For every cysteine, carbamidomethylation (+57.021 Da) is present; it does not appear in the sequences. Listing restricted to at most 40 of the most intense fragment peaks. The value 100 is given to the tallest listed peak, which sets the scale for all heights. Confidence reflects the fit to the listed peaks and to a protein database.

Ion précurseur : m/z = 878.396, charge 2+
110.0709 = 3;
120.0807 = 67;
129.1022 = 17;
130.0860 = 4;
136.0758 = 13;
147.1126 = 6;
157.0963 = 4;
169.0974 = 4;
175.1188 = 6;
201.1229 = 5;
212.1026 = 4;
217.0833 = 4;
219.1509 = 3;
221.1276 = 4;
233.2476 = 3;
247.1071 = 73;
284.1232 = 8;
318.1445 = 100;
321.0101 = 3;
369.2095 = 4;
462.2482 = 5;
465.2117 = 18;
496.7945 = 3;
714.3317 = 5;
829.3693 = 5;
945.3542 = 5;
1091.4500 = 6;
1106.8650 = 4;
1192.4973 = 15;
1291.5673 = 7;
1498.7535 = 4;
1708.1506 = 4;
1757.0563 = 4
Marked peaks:
  147.1126 y1 +K
  462.2482 y4 +TVD
  714.3317 y6 +HD
  829.3693 y7 +D
  1091.4500 y9 +FD
  1192.4973 y10 +T
  1291.5673 y11 +V
  247.1071 b2 +[Acetyl]-GF
  318.1445 b3 +A
  465.2117 b4 +F
  129.1022 y1-H2O
  130.0860 y1-NH3
  201.1229 int(VT)
  110.0709 imm(H)
  120.0807 imm(F)
Suggested sequence: [Acetyl]-GFAFVTFDDHDTVDK 0.99
Mods: acetylation on the N-terminus
Formula: C80H110N18O27
Monoisotopic mass: 1754.7788 Da
Intensity explained: 80%
Species: Homo sapiens
Precursor neutral mass: 1754.777 Da
Residues the ladder does not order: G1-F2, F7-D8, H10-D11, T12-D14

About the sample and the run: Sample origin: Homo sapiens. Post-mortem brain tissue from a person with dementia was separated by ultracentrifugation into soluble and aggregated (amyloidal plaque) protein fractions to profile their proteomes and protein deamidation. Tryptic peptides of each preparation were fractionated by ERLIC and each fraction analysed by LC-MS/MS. Recorded for this sample: run type: fraction series; material: post-mortem brain tissue; clinical group: dementia; fraction: ERLIC fraction 14. Digestion enzyme: trypsin. Fragmentation: HCD.